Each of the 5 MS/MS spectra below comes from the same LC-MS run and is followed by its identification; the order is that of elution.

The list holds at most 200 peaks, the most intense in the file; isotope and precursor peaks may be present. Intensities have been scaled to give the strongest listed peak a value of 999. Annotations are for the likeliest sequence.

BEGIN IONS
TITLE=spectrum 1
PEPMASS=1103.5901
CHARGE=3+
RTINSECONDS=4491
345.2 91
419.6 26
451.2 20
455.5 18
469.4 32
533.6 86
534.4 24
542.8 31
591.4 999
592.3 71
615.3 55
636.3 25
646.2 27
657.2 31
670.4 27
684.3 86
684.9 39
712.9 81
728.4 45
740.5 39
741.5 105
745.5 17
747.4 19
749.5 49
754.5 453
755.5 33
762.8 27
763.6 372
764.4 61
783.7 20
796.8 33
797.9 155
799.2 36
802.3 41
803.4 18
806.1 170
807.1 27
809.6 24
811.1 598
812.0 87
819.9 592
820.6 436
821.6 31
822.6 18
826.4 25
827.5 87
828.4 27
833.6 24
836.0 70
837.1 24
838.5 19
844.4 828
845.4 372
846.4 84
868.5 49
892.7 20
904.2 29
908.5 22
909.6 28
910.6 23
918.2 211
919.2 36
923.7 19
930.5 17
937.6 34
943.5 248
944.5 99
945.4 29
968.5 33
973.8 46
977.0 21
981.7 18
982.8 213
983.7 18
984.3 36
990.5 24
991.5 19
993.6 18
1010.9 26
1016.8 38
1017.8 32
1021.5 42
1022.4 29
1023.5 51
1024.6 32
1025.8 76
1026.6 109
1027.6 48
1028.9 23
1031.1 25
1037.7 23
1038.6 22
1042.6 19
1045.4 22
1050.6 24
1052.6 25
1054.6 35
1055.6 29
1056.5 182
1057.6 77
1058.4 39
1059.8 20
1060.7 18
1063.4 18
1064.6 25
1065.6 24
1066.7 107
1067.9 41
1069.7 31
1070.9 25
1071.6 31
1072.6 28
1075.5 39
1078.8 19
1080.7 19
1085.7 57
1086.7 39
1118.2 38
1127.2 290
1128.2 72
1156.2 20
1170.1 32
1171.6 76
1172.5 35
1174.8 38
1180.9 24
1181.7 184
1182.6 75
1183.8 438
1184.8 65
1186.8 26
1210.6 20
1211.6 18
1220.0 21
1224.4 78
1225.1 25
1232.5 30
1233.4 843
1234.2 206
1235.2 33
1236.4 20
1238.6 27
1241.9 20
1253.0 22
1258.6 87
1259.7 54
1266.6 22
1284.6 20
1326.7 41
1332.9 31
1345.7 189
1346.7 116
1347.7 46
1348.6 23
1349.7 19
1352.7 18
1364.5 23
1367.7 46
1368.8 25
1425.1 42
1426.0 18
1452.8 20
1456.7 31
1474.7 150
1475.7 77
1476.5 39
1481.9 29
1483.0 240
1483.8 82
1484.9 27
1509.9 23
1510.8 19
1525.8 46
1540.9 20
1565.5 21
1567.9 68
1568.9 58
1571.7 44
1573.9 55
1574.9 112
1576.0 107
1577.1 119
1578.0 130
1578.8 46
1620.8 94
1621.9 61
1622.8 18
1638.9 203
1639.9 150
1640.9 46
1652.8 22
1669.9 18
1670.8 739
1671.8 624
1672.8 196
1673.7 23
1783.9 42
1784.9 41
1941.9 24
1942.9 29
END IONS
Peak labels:
- y3 +GIR, 345.2
- y7, 844.4
- y8 +V, 943.5
- y9 +I, 1056.5
- y10 +D, 1171.6
- y11 +S, 1258.6
- y12 +S, 1345.7
- y13 +E, 1474.7
- y15 +PV, 1670.8
- y16 +I, 1783.9
- y18 +GT, 1941.9
- y20^2+ +GE, 1064.6
- b2 +[TMTpro]-TK[TMTpro], 838.5
- b3 +V, 937.6
- b4 +E, 1066.7
- b5 +N[Deamidated], 1181.7
- b5^2+, 591.4
- b6 +G, 1238.6
- b7 +E, 1367.7
- b7^2+, 684.3
- b8^2+ +G, 712.9
- b9 +T, 1525.8
- b9^2+, 763.6
- b10 +I, 1638.9
- b10^2+, 819.9
- b12^2+ +PV, 918.2
- b13^2+ +E, 982.8
- b16^2+ +SSD, 1127.2
- b17^2+ +I, 1183.8
- b18^2+ +V, 1233.4
- b22^2+, 1483.0
- y7-H2O, 826.4
- b10-H2O, 1620.8
- y7 13C, 845.4
- y8 13C, 944.5
- y9 13C, 1057.6
- y10 13C, 1172.5
- b5 13C, 1182.6
- y11 13C, 1259.7
- y12 13C, 1346.7
- b7 13C, 1368.8
- y13 13C, 1475.7
- b10 13C, 1639.9
- y15 13C, 1671.8
- y16 13C, 1784.9
- y18 13C, 1942.9
Possible sequences:
- [TMTpro]-TK[TMTpro]VEN[Deamidated]GEGTIPVESSDIVPTWDGIR - firm, 98%

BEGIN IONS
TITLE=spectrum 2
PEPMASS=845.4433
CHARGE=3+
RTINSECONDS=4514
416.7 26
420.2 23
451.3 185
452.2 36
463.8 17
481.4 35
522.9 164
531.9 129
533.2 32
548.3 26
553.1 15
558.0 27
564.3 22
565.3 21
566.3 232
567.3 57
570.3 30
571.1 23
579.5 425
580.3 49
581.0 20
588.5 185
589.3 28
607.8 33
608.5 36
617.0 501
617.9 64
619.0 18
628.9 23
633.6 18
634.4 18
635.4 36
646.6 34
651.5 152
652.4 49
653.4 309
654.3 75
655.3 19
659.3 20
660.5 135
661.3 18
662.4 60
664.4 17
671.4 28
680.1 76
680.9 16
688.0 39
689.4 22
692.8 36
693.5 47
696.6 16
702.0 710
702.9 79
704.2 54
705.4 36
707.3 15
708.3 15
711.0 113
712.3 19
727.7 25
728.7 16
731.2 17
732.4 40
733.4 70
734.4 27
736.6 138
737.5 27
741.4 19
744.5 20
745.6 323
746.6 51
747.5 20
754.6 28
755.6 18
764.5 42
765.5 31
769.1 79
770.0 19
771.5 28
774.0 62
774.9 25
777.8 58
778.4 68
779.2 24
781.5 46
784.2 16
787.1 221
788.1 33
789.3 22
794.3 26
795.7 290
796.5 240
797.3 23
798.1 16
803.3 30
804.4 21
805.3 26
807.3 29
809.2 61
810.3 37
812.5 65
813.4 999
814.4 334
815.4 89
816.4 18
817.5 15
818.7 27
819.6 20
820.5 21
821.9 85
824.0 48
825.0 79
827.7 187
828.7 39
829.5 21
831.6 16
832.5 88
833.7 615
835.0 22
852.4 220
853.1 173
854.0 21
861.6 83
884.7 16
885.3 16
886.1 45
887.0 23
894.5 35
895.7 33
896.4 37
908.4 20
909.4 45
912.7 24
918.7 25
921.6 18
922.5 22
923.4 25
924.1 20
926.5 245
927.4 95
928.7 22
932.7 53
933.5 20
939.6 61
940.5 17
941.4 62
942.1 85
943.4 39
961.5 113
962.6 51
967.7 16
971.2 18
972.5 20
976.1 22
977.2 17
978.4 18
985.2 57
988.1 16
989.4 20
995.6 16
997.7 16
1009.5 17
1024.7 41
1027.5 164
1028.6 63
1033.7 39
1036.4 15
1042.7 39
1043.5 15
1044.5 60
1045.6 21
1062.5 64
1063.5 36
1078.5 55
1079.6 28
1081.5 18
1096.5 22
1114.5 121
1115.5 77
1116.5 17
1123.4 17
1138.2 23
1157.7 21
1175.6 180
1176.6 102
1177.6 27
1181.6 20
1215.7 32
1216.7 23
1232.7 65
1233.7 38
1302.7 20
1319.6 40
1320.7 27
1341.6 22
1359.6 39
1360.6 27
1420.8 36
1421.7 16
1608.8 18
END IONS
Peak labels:
- y1 +K[TMTpro], 451.3
- y2 +D, 566.3
- y3 +S, 653.4
- y4 +C[Carbamidomethyl], 813.4
- y5 +I, 926.5
- y6 +T, 1027.5
- y7 +S, 1114.5
- y10 +GST, 1359.6
- y11^2+ +L, 736.6
- b1 +[TMTpro]-N[Deamidated], 420.2
- b3 +LE, 662.4
- b4 +A, 733.4
- b5 +V, 832.5
- b6 +E, 961.5
- b7 +T, 1062.5
- b7^2+, 531.9
- b8 +L, 1175.6
- b8^2+, 588.5
- b9 +G, 1232.7
- b9^2+, 617.0
- b10 +S, 1319.6
- b10^2+, 660.5
- b11 +T, 1420.8
- b11^2+, 711.0
- b14^2+ +STI, 861.6
- y2-H2O, 548.3
- y7-H2O, 1096.5
- b7-H2O, 1044.5
- b8-H2O, 1157.7
- b10-H2O^2+, 651.5
- b11-H2O^2+, 702.0
- b12-H2O^2+, 745.6
- y1 13C, 452.2
- y2 13C, 567.3
- y3 13C, 654.3
- b4 13C, 734.4
- y4 13C, 814.4
- y5 13C, 927.4
- b6 13C, 962.6
- y6 13C, 1028.6
- b7 13C, 1063.5
- y7 13C, 1115.5
- b8 13C, 1176.6
- b9 13C, 1233.7
- b10 13C, 1320.7
- y10 13C, 1360.6
- b11 13C, 1421.7
Possible sequences:
- [TMTpro]-N[Deamidated]LEAVETLGSTSTIC[Carbamidomethyl]SDK[TMTpro] - firm, 98%

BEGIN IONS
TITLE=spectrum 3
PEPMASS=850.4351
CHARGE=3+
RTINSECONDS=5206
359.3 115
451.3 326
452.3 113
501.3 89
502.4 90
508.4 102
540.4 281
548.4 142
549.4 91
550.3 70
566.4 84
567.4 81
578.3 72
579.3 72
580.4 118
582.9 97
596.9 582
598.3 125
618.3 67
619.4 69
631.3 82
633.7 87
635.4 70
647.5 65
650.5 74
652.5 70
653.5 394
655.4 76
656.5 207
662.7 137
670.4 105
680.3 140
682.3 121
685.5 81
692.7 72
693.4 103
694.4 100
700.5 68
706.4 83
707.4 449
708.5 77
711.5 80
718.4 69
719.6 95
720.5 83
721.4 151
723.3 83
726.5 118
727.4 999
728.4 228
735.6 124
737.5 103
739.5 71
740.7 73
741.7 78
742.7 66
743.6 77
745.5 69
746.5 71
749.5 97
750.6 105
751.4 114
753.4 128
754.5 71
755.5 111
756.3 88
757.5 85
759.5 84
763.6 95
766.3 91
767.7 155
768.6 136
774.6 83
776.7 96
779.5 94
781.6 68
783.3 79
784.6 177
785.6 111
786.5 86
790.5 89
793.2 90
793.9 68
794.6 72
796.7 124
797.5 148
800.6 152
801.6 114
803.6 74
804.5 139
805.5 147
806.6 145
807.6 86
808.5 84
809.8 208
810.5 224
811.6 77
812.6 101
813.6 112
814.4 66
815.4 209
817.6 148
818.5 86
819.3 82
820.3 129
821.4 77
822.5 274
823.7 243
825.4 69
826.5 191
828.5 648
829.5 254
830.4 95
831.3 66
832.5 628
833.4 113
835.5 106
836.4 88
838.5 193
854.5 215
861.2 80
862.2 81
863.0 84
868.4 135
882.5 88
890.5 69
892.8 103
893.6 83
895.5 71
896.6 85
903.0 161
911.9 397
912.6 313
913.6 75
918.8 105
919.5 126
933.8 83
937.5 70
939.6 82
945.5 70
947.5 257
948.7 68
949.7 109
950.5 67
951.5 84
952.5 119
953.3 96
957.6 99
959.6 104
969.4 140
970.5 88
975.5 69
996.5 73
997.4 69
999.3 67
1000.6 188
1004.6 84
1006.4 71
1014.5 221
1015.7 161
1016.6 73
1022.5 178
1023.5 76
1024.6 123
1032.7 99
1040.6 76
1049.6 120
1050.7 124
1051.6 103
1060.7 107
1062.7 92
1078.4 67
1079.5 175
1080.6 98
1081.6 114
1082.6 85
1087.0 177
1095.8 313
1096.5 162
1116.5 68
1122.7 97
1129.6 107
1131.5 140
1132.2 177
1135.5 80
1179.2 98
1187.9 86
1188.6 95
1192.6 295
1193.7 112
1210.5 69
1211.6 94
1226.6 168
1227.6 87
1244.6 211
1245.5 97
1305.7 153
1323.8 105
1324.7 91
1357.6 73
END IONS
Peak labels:
- y3 +ALR, 359.3
- y5 +AA, 501.3
- y7 +PE, 727.4
- y8 +T, 828.5
- y9 +E, 957.6
- y10 +G, 1014.5
- y11 +D, 1129.6
- y12 +D, 1244.6
- y13 +I, 1357.6
- b2 +[TMTpro]-C[Carbamidomethyl]I, 578.3
- b3 +E, 707.4
- b4 +F, 854.5
- b5 +P, 951.5
- b6 +A, 1022.5
- b7 +G, 1079.5
- b8 +L, 1192.6
- b8^2+, 596.9
- b9 +I, 1305.7
- b9^2+, 653.5
- b14^2+, 911.9
- b17^2+ +PEA, 1060.7
- b18^2+ +A, 1095.8
- y10-H2O, 996.5
- b3 13C, 708.5
- y7 13C, 728.4
- y8 13C, 829.5
- y10 13C, 1015.7
- b6 13C, 1023.5
- b7 13C, 1080.6
- b8 13C, 1193.7
- y12 13C, 1245.5
Possible sequences:
- [TMTpro]-C[Carbamidomethyl]IEFPAGLIDDGETPEAAALR - firm, 99%

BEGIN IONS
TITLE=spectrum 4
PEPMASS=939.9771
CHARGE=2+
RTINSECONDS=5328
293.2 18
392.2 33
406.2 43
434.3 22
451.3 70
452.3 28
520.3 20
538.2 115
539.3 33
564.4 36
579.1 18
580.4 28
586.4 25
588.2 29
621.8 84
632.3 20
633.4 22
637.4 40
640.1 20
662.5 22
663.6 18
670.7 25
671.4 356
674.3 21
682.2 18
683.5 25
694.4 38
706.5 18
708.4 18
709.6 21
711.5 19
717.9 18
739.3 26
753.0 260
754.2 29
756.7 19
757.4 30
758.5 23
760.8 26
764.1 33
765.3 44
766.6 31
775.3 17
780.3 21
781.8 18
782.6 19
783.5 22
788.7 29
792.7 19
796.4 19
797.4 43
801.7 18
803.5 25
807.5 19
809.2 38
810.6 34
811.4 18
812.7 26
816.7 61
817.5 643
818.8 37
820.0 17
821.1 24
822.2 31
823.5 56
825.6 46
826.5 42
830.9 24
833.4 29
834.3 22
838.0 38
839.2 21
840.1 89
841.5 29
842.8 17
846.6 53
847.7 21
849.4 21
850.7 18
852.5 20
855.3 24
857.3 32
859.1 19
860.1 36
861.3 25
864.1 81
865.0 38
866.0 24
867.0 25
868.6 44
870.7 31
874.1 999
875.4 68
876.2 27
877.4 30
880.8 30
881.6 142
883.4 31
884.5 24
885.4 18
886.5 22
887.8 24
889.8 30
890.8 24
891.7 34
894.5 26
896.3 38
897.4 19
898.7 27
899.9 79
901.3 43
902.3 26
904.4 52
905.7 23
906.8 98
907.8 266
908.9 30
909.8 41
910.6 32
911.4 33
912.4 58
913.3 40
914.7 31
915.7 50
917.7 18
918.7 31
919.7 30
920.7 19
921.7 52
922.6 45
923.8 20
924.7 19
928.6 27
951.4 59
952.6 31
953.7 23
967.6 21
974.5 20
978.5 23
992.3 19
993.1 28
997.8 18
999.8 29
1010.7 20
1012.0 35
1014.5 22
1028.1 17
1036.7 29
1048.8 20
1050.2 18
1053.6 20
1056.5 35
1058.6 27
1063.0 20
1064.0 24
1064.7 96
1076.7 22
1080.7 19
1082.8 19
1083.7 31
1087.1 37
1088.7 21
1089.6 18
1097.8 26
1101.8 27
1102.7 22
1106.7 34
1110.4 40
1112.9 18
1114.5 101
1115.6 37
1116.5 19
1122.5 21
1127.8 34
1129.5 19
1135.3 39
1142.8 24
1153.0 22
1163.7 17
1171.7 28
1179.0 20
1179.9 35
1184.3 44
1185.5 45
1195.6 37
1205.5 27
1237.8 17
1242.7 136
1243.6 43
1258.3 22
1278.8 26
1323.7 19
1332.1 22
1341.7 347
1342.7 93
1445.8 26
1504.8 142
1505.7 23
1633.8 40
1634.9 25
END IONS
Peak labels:
- y4, 538.2
- y5 +V, 637.4
- y7 +GA, 765.3
- y9 +QY, 1056.5
- y10 +E, 1185.5
- y12 +LF, 1445.8
- b1 +[TMTpro]-E, 434.3
- b3 +LF, 694.4
- b4 +E, 823.5
- b5 +Q, 951.4
- b6 +Y, 1114.5
- b8 +GA, 1242.7
- b9 +V, 1341.7
- b10 +Y, 1504.8
- b11 +E, 1633.8
- y8-NH3, 911.4
- y4 13C, 539.3
- b5 13C, 952.6
- b6 13C, 1115.6
- b8 13C, 1243.6
- b9 13C, 1342.7
- b10 13C, 1505.7
- b11 13C, 1634.9
Possible sequences:
- [TMTpro]-ELFEQYGAVYEIN - good, 90%

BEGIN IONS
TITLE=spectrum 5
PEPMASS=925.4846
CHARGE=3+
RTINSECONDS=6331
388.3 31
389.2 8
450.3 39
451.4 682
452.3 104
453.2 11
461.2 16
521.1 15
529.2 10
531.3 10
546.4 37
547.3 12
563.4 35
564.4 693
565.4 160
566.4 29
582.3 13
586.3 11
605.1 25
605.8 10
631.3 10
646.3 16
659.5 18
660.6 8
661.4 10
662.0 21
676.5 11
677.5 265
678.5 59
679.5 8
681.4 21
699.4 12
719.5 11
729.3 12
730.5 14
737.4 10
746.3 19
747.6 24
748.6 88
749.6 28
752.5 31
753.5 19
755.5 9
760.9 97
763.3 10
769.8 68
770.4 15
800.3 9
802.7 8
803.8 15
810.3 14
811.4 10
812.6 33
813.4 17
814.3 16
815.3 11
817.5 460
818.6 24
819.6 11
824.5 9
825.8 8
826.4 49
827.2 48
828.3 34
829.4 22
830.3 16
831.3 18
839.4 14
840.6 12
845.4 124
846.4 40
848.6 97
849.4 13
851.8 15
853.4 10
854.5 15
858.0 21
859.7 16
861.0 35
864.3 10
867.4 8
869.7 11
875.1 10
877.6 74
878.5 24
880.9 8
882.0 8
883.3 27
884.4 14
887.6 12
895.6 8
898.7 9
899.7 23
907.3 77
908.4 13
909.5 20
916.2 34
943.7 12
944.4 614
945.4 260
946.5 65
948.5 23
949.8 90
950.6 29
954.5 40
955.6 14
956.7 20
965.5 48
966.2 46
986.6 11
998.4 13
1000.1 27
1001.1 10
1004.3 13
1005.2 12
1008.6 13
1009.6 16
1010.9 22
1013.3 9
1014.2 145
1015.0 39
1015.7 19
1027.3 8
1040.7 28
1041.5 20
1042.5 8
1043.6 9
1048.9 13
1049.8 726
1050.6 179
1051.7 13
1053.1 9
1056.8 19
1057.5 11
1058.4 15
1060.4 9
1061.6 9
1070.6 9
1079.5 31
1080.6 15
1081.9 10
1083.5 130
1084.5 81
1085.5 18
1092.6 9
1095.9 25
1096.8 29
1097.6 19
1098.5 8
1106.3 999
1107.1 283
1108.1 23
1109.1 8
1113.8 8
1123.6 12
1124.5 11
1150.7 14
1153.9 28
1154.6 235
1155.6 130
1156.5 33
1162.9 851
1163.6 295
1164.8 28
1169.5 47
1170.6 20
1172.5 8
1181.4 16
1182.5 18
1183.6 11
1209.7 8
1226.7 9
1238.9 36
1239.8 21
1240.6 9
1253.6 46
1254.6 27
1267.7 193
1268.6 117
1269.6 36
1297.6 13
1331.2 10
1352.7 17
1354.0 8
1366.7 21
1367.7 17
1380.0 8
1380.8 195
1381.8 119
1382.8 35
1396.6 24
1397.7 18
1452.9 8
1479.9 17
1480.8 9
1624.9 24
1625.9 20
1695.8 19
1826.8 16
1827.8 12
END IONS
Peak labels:
- y1 +K[TMTpro], 451.4
- y2 +I, 564.4
- y3 +L, 677.5
- y4 +A, 748.6
- y5 +E, 877.6
- y6 +A, 948.5
- y16^2+, 916.2
- y17^2+ +V, 965.5
- y22^2+, 1238.9
- b8, 845.4
- b9 +V, 944.4
- b12 +PGA, 1169.5
- b15 +GAV, 1396.6
- b17 +EV, 1624.9
- b18^2+ +A, 848.6
- b20^2+ +MA, 949.8
- b21^2+ +E, 1014.2
- b22^2+ +A, 1049.8
- b23^2+ +L, 1106.3
- b24^2+ +I, 1162.9
- y1 13C, 452.3
- y2 13C, 565.4
- y3 13C, 678.5
- y4 13C, 749.6
- b8 13C, 846.4
- y5 13C, 878.5
- b9 13C, 945.4
- b12 13C, 1170.6
- b15 13C, 1397.7
- b17 13C, 1625.9
Possible sequences:
- NAIDDGC[Carbamidomethyl]VVPGAGAVEVAMAEALIK[TMTpro] - firm, 99%

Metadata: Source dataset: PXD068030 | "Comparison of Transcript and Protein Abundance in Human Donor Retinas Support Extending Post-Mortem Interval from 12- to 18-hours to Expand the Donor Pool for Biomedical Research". Derived from Homo sapiens. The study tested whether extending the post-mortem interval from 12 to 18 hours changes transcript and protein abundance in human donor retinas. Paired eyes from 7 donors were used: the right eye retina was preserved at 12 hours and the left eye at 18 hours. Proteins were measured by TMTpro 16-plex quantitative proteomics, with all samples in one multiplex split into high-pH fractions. Sample conditions: material: retina (macular punch inferior to fovea); mixed in multiplex: post-mortem interval 12 h and 18 h, 7 donors; fraction: high pH fraction 22% acetonitrile. The protein sample was treated with trypsin for digestion. MS instrument: Orbitrap Eclipse | fragmentation: CID. MS2 resolution: low (0.5 m/z tolerance).